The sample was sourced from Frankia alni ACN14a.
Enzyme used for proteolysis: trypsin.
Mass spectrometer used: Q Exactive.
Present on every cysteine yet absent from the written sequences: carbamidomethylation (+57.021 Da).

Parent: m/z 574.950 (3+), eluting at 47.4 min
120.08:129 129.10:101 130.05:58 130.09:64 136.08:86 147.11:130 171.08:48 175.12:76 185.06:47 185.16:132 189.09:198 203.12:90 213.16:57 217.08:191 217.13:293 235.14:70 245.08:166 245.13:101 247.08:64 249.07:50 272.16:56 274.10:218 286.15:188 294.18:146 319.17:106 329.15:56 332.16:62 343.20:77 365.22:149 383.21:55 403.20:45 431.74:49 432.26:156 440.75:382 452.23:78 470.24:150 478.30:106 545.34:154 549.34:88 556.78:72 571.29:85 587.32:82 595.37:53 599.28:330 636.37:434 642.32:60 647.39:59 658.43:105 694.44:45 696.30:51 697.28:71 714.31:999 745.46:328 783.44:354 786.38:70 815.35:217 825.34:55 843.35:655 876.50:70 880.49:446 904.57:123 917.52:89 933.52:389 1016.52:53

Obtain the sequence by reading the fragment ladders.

Precursor at m/z 574.950 and 3+, hence neutral mass 1721.828 Da.

y series, C-terminal residue first, counted from water plus a proton (19.018):
y1 147.11: +128.09 = K
y2 294.18: +147.07 = F
y3 365.22: +71.04 = A
y4 478.30: +113.08 = L/I
y5 549.34: +71.04 = A
y6 636.37: +87.03 = S
y7 783.44: +147.07 = F
y8 880.49: +97.05 = P
From the last y ion to the whole peptide (MH+): 842.35 = a stretch of undetermined residues

The b-ion series, read from the N-terminus, with a start of 1.007 (one proton):
b2 286.15: +285.14 = a gap (could be E + R, or V + W, in either order)
b4 470.24: +184.09 = a gap (could be P + S, in either order)
b5 599.28: +129.04 = E
b6 714.31: +115.03 = D
b7 843.35: +129.04 = E

Result: <285.14><184.09>EDEPFSALAFK, incomplete where a mass is shown. I and L are not distinguished.

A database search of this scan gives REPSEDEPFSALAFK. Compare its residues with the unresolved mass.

Gap 285.14 -> RE (285.144)
Gap 184.09 -> PS (184.085)
Whole peptide: calculated 1721.826 Da, measured 1721.828.

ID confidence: high
Peak labels:
120.08 Imm-F
129.10 y1-H2O
130.09 y1-NH3
147.11 y1
189.09 internal SE-CO
217.08 internal SE
217.13 internal PF-CO
245.08 internal ED
245.13 internal PF
272.16 internal SAL
286.15 b2
294.18 y2
332.16 internal PFS
343.20 internal SALA
365.22 y3
403.20 internal PFSA
431.74 y8-H2O++
440.75 y8++
452.23 b4-H2O
470.24 b4
478.30 y4
549.34 y5
571.29 a5
587.32 internal PFSALA
599.28 b5
636.37 y6
696.30 b6-H2O
697.28 b6-NH3
714.31 b6
783.44 y7
815.35 a7
825.34 b7-H2O
843.35 b7
880.49 y8